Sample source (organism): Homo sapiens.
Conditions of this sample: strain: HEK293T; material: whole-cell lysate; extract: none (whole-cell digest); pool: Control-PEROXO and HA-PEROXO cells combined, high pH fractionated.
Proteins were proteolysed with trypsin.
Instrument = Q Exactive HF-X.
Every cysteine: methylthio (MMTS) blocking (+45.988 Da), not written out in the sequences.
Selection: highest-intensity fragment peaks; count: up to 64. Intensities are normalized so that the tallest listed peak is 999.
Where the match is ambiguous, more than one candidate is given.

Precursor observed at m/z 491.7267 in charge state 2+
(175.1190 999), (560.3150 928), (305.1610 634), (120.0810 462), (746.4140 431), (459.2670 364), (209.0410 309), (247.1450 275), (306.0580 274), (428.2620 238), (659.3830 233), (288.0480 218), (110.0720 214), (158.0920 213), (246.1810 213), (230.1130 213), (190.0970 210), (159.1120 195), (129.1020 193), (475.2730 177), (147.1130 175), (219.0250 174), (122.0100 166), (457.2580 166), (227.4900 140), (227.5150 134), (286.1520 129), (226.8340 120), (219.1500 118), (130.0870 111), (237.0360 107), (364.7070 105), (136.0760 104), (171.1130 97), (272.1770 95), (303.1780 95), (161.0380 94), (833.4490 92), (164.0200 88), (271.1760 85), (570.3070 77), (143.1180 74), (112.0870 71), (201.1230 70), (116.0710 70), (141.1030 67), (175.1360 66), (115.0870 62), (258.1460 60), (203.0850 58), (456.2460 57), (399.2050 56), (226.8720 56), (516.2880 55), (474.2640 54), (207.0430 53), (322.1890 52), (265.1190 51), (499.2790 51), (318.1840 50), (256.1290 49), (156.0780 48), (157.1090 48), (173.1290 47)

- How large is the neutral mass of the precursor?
  Neutral mass: 981.439 Da; formula: (m/z − 1.00728) × 2.

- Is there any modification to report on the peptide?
  No modification to report.

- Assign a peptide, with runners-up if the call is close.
    CSSVTGVQR, 99%

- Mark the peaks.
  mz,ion
175.1190,y1
303.1780,y2
459.2670,y4
560.3150,y5
659.3830,y6
746.4140,y7
833.4490,y8
237.0360,b2
157.1090,y1-H2O
158.0920,y1-NH3
286.1520,y2-NH3
364.7070,y7-H2O^2+
219.0250,b2-H2O
306.0580,b3-H2O
122.0100,a1
209.0410,a2
173.1290,internal VT-CO
201.1230,internal VT
258.1460,internal VTG
112.0870,imm. R-NH3

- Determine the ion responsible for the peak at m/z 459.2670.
  m/z 459.2670 corresponds to y4, i.e. the last 4 residues (GVQR), charge 1+.

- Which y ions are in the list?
  y1, y2, y4, y5, y6, y7 and y8.

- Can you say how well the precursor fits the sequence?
  The theoretical m/z is 491.7259, which gives an error of +1.7 ppm.